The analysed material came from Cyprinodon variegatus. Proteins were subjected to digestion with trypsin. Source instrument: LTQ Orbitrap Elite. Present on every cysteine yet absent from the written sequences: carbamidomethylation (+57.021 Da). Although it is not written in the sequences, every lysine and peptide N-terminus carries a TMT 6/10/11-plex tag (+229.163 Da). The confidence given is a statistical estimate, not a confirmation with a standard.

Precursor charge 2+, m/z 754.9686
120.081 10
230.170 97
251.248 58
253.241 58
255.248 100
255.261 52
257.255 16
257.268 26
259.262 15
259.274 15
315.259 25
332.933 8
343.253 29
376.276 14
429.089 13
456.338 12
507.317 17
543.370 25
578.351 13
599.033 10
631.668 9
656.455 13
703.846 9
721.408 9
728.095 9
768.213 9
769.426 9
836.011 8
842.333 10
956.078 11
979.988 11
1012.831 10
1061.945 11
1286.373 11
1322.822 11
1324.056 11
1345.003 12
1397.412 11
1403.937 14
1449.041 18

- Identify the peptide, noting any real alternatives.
  - IISLFQAMK [0.99]

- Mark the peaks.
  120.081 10 immonium F
230.170 97 whole tag
251.248 58 unassigned
253.241 58 unassigned
255.248 100 unassigned
255.261 52 unassigned
257.255 16 unassigned
257.268 26 unassigned
259.262 15 unassigned
259.274 15 unassigned
315.259 25 a_1
332.933 8 unassigned
343.253 29 b_1
376.276 14 y_1
429.089 13 unassigned
456.338 12 b_2
507.317 17 y_2
543.370 25 b_3
578.351 13 y_3
599.033 10 unassigned
631.668 9 unassigned
656.455 13 b_4
703.846 9 unassigned
721.408 9 unassigned
728.095 9 unassigned
768.213 9 unassigned
769.426 9 unassigned
836.011 8 unassigned
842.333 10 unassigned
956.078 11 unassigned
979.988 11 unassigned
1012.831 10 unassigned
1061.945 11 unassigned
1286.373 11 unassigned
1322.822 11 unassigned
1324.056 11 unassigned
1345.003 12 unassigned
1397.412 11 unassigned
1403.937 14 unassigned
1449.041 18 unassigned

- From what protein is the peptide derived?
  Plectin b (A0A3Q2CZF4), residues 5050 to 5058 (shared; other genes: 6).

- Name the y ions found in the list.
  y1, y2 and y3.

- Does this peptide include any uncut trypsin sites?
  The peptide contains none.